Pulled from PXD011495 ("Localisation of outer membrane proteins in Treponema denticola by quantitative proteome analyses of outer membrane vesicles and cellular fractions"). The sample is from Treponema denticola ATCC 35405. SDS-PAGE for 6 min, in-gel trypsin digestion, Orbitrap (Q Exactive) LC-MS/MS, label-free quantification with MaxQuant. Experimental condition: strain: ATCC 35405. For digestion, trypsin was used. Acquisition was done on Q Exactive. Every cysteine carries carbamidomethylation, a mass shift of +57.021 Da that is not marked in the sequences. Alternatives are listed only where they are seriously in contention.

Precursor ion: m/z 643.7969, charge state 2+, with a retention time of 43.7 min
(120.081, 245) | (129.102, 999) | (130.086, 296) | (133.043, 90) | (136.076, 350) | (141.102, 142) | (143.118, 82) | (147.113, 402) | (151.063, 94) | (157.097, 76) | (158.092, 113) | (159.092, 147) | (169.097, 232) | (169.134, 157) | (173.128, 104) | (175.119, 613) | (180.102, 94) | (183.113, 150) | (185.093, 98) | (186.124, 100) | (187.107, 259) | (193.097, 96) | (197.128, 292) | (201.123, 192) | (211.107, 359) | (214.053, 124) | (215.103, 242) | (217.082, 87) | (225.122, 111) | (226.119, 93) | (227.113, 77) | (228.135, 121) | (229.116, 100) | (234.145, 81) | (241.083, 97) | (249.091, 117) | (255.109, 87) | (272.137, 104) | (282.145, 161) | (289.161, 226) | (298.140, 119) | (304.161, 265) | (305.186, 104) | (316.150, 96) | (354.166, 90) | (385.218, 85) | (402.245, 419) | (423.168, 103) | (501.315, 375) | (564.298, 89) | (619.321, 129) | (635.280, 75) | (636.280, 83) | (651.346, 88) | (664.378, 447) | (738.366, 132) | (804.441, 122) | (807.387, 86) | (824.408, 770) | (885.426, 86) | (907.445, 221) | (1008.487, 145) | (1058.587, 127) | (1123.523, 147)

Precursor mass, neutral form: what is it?
M = (m/z − 1.00728) × 2 = 1285.579 Da.

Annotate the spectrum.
{"y1": 175.119, "y2": 289.161, "y3": 402.245, "y4": 501.315, "y5": 664.378, "y6": 824.408, "b2": 215.103, "b3": 316.150, "y1-NH3": 158.092, "y2-NH3": 272.137, "y3-NH3": 385.218, "y6-NH3": 807.387, "y7-CH4SO": 907.445, "y8-CH4SO": 1008.487, "y9-CH4SO": 1123.523, "b3-H2O": 298.140, "a2": 187.107, "precursor-NH3^2+": 635.280, "CYV internal": 423.168, "immonium C(cam)": 133.043, "immonium Y": 136.076}

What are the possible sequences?
VDTM[+15.9949]CYVLNR
Confidence: 99%
Not ruled out: nothing close

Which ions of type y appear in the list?
y1, y2, y3, y4, y5 and y6.

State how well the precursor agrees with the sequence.
The error is -0.2 ppm, given a calculated m/z of 643.7970.

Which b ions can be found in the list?
b2 and b3.